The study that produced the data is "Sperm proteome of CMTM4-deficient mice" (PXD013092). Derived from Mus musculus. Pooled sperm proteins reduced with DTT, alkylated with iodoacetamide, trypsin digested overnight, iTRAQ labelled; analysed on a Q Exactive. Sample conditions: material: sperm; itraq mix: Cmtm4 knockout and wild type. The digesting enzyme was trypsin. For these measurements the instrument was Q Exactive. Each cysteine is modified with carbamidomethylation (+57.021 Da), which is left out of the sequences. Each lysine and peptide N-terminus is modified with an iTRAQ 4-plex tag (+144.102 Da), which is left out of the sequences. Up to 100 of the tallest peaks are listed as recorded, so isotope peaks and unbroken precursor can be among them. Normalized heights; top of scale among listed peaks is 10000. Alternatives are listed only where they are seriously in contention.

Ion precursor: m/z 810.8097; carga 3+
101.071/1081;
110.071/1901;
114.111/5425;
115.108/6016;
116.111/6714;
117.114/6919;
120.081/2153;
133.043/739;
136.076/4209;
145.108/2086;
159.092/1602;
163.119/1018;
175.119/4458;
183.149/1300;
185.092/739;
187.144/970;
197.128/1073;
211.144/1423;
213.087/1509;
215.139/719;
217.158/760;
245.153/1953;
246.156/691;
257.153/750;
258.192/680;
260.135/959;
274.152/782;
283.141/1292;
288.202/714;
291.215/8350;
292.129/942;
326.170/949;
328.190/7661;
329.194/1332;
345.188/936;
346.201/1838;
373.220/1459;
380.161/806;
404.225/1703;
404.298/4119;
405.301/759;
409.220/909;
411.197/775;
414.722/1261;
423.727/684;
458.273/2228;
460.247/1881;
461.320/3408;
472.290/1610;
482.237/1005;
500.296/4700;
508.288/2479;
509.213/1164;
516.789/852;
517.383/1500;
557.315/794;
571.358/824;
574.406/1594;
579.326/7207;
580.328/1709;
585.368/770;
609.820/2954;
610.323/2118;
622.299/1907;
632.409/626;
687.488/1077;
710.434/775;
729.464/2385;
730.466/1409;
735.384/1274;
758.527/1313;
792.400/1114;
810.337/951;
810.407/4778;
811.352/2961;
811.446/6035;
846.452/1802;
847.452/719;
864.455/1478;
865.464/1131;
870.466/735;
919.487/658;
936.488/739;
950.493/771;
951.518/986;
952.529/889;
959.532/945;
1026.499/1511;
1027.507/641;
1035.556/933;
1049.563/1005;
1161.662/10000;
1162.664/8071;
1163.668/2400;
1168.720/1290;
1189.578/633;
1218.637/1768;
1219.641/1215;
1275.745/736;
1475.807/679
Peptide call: YTVAPTSLVVSPGQQALLGLK
Probability: 99%
Modified residues: only the fixed ones
Precursor mass error: -2.7 ppm
Bond coverage: 11 of 20
Protein match: Transmembrane protein 209 (Tmem209, Q8BRG8)
Protein positions: 88-108
Observed mass: 2429.407 Da
Assignments: 101.071: imm Q | 114.111: tag reporter | 115.108: tag reporter | 116.111: tag reporter | 117.114: tag reporter | 136.076: imm Y | 145.108: whole tag | 283.141: PGQ internal | 291.215: y1+ | 404.298: y2+ | 405.301: y2+ iso1 | 409.220: b2+ | 411.197: PGQQ internal | 461.320: y3+ | 482.237: PGQQA internal | 508.288: b3+ | 574.406: y4+ | 579.326: b4+ | 580.328: b4+ iso1 | 687.488: y5+ | 758.527: y6+ | 846.452: b7-H2O+ | 847.452: b7-H2O+ iso1 | 864.455: b7+ | 865.464: b7+ iso1 | 959.532: b8-H2O+ | 1168.720: y10+